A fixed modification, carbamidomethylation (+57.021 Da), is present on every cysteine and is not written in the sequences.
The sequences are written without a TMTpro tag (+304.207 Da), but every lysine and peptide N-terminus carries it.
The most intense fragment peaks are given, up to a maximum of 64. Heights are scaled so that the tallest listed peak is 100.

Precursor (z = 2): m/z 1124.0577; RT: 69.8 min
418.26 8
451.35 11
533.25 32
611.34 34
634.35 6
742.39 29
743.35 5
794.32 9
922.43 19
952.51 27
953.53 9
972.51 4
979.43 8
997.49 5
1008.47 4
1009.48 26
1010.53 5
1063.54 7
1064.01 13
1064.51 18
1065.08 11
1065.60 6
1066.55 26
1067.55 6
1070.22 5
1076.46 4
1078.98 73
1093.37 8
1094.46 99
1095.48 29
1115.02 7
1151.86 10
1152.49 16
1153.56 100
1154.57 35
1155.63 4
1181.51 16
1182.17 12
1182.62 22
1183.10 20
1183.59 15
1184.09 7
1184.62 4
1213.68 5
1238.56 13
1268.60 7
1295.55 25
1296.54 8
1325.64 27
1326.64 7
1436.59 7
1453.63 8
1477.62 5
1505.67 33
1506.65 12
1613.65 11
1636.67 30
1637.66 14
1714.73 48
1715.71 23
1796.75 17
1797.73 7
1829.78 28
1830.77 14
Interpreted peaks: 451.35 y1 +K, 611.34 y2 +C, 742.39 y3 +M, 952.51 y5 +PL, 1009.48 y6 +G, 1066.55 y7 +G, 1153.56 y8 +S, 1268.60 y9 +D, 1325.64 y10 +G, 1453.63 y11 +Q, 1613.65 y12 +C, 1714.73 y13 +T, 1829.78 y14 +D, 418.26 b1 +I, 533.25 b2 +D, 634.35 b3 +T, 794.32 b4 +C, 922.43 b5 +Q, 979.43 b6 +G, 1094.46 b7 +D, 1181.51 b8 +S, 1238.56 b9 +G, 1295.55 b10 +G, 1505.67 b12 +PL, 1636.67 b13 +M, 1796.75 b14 +C, 1436.59 y11-NH3, 1076.46 b7-H2O, 1477.62 a12, 1115.02 p-H2O^2, 743.35 y3 M+1, 953.53 y5 M+1, 1010.53 y6 M+1, 1067.55 y7 M+1, 1095.48 b7 M+1, 1154.57 y8 M+1, 1296.54 b10 M+1, 1326.64 y10 M+1, 1506.65 b12 M+1, 1637.66 b13 M+1, 1715.71 y13 M+1, 1797.73 b14 M+1, 1830.77 y14 M+1
Best hit: IDTCQGDSGGPLMCK [0.99]
Precursor mass error: +0.8 ppm
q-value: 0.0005
Measured neutral mass: 2246.101 Da

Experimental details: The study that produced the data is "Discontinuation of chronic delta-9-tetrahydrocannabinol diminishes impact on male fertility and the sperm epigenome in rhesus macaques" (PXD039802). Origin (species): Macaca mulatta. Experimental condition: run type: fraction series; material: seminal fluid; mixed conditions: pre-THC, moderate THC, heavy THC and post-discontinuation samples plus pooled reference. The digesting enzyme was trypsin. Instrument for these spectra: Orbitrap Fusion. The fragment scans are low resolution (about ±0.5 m/z).